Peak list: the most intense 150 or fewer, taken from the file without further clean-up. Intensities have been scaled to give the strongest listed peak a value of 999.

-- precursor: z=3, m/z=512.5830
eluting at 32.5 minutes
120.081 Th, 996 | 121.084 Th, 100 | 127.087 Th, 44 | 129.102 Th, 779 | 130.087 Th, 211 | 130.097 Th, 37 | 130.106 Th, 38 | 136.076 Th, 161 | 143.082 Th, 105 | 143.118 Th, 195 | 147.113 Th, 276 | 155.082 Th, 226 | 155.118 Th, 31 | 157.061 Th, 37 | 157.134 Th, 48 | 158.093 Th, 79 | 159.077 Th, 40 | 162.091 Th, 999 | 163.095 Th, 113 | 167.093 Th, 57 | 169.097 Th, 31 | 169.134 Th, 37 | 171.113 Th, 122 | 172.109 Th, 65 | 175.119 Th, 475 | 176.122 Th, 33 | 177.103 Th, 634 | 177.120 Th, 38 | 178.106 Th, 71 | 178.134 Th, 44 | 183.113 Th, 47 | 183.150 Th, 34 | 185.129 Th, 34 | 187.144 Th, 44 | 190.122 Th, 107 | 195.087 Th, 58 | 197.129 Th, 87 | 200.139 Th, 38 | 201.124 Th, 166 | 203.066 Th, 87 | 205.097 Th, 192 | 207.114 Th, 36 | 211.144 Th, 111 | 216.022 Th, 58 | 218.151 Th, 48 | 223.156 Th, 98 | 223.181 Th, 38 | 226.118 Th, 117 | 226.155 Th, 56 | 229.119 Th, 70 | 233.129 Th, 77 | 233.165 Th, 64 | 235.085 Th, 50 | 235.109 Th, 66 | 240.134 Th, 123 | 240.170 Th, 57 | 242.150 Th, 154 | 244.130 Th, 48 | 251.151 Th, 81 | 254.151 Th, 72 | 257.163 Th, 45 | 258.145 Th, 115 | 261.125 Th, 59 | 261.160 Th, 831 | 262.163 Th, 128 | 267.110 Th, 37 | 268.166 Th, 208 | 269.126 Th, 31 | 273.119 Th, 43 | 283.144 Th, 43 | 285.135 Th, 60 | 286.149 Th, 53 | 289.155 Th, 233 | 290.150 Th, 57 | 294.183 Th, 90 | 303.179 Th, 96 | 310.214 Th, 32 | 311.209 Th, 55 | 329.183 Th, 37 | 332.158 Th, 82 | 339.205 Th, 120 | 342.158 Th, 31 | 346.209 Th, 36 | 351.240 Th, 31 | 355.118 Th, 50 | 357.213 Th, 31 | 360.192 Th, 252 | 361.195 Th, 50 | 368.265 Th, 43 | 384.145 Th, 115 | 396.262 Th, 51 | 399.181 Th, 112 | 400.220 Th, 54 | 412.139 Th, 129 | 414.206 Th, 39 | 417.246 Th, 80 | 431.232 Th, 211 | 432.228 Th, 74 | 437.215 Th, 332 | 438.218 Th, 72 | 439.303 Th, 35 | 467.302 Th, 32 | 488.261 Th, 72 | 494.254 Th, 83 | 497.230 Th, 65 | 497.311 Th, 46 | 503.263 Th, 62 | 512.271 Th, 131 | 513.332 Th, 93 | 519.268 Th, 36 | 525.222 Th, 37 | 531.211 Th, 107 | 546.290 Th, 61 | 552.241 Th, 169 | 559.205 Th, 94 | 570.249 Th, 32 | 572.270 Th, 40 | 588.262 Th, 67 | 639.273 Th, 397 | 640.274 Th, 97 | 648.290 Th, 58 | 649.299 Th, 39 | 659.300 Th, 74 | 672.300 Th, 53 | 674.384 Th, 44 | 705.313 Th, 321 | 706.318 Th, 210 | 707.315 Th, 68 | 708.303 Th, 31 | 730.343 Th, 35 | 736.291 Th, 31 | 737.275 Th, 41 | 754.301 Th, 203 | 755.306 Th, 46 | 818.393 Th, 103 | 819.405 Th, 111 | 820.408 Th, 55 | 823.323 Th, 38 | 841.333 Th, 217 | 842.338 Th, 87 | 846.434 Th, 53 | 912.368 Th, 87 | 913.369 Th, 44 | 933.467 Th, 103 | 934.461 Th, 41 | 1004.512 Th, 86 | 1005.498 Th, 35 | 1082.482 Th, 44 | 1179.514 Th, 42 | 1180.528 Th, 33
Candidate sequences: {"VEKPGLASN[Deamidated]SDFDR": "very strong"}
Chemical formula: C65H102N18O25; Monoisotopic mass: 1534.7264 Da; Mass error: +0.5 ppm; Explained intensity: 26%; Bond coverage: 10 of 13; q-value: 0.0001; Source protein: Exported protein (PMI1199, B4ETS9); Location: 211-224; Taxon: Proteus mirabilis; Precursor neutral mass: 1534.727 Da
Marked peaks:
| m/z | ion |
|---|---|
| 175.119 | y1 |
| 437.215 | y3 |
| 552.241 | y4 |
| 639.273 | y5 |
| 754.301 | y6 |
| 841.333 | y7 |
| 912.368 | y8 |
| 1082.482 | y10 |
| 229.119 | b2 |
| 357.213 | b3 |
| 158.093 | y1-NH3 |
| 273.119 | y2-NH3 |
| 736.291 | y6-H2O |
| 737.275 | y6-NH3 |
| 823.323 | y7-H2O |
| 339.205 | b3-H2O |
| 201.124 | a2 |
| 242.150 | int GLA |
| 268.166 | int PGL |
| 329.183 | int GLAS |
| 396.262 | int KPGL |
| 120.081 | F immonium |
| 121.084 | F immonium iso1 |
| 176.122 | y1 iso1 |
| 438.218 | y3 iso1 |
| 640.274 | y5 iso1 |
| 755.306 | y6 iso1 |
| 842.338 | y7 iso1 |
| 913.369 | y8 iso1 |

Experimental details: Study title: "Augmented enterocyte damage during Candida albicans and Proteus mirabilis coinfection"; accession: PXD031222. Species in the dataset: Candida albicans and Proteus mirabilis HI4320. Sample conditions: strain: HI4320; medium: KBM cell culture medium; treatment: none (unconditioned medium); time: 5 h. For digestion, trypsin was used. Measured on Q Exactive HF.